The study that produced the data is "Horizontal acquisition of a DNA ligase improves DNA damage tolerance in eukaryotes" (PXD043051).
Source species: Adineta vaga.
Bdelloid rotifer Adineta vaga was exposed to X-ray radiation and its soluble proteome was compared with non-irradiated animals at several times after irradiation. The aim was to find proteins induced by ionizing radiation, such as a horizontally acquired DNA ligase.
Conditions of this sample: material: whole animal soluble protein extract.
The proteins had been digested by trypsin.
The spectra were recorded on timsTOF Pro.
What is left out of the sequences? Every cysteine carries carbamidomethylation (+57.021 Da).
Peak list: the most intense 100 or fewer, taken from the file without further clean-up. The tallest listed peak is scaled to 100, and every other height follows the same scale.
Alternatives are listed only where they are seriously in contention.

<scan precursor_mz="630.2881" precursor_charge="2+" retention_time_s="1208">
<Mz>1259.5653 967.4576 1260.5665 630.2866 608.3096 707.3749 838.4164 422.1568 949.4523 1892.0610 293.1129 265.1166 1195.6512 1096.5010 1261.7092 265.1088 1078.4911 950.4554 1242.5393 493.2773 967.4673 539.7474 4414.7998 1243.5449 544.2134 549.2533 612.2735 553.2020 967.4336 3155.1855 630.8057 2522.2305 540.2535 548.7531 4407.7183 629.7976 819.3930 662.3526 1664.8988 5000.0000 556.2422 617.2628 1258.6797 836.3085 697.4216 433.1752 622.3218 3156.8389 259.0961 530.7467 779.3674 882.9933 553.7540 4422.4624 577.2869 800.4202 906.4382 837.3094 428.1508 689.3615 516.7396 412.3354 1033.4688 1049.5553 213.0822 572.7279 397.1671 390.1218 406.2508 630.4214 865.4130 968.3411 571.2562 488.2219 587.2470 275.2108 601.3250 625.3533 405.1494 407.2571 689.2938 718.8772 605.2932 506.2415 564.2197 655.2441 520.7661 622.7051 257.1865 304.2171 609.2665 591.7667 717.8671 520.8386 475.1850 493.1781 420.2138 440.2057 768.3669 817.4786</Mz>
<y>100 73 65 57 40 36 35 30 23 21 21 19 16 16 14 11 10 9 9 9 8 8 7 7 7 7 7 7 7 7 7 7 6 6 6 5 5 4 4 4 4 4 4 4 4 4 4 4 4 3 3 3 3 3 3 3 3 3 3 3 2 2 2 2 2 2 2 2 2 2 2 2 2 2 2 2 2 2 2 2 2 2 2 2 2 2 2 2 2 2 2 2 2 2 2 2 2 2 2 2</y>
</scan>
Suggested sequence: YEEMVDSMKK (confident)
Chemical formula: C53H86N12O19S2
Theoretical neutral mass: 1258.5574 Da
Error: +3.4 ppm
Bond coverage: 8 of 9
From protein: 14-3-3 protein epsilon (BJG266_LOCUS24846, A0A814TZ37)
Position in protein: 21-30
Measured neutral mass: 1258.562 Da
Fragment matches: 265.1166 a2, 275.2108 y2, 293.1129 b2, 406.2508 y3, 422.1568 b3, 433.1752 internal MVDS, 475.1850 internal EMVD, 493.2773 y4, 539.7474 y9-H2O++, 540.2535 y9-H2O++ isotope, 548.7531 y9++, 549.2533 y9++ isotope, 553.2020 b4, 608.3096 y5, 630.2866 precursor++, 689.3615 y6-H2O, 707.3749 y6, 836.3085 b7-H2O, 837.3094 b7-H2O isotope, 838.4164 y7, 949.4523 y8-H2O, 950.4554 y8-H2O isotope, 967.4576 y8, 1078.4911 y9-H2O, 1096.5010 y9, 1259.5653 precursor, 1260.5665 precursor isotope